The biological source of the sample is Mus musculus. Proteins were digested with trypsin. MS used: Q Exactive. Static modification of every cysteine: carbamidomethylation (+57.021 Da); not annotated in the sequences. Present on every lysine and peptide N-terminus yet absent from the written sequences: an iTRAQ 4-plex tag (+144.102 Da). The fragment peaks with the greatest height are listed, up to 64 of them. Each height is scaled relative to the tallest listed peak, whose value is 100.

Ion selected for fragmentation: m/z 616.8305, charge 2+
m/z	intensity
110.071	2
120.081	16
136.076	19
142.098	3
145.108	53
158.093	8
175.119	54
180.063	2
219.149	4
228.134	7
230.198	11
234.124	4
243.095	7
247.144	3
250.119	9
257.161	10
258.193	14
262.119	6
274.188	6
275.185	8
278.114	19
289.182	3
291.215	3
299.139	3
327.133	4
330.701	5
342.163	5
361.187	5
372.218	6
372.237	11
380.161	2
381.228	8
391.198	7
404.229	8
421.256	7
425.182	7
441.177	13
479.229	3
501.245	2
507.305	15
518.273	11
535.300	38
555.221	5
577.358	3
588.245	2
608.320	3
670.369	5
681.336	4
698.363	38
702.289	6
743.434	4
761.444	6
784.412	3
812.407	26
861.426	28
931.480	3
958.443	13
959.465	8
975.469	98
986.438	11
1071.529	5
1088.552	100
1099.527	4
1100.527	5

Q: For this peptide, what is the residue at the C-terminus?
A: Arginine, i.e. R.

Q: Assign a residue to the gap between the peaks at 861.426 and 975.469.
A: With a residue mass of 114.043, asparagine (N) matches the gap of 114.043.

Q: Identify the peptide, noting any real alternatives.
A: INYYNFVR - very strong

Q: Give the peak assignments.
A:
y(1): 175.119
y(2): 274.188
y(3): 421.256
y(6): 861.426
y(7): 975.469
b(1): 258.193
b(2): 372.237
b(3): 535.300
b(4): 698.363
b(5): 812.407
y(1)-17: 158.093
y(2)-17: 257.161
y(3)-17: 404.229
y(7)-17: 958.443
b(3)-17: 518.273
b(4)-17: 681.336
a(1): 230.198
a(3): 507.305
a(4): 670.369
a(5): 784.412
precursor-17^2+: 608.320
FV-28 internal: 219.149
NF-28 internal: 234.124
FV internal: 247.144
NY-28 internal: 250.119
NF internal: 262.119
NY internal: 278.114
YY-28 internal: 299.139
YY internal: 327.133
NFV internal: 361.187
YNF internal: 425.182
NYY internal: 441.177
NYYN internal: 555.221
YYNF internal: 588.245
immonium F: 120.081
immonium Y: 136.076
tag ion: 145.108

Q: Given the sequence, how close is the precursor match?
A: The calculated m/z equals 616.8308; accordingly, the error equals -0.6 ppm.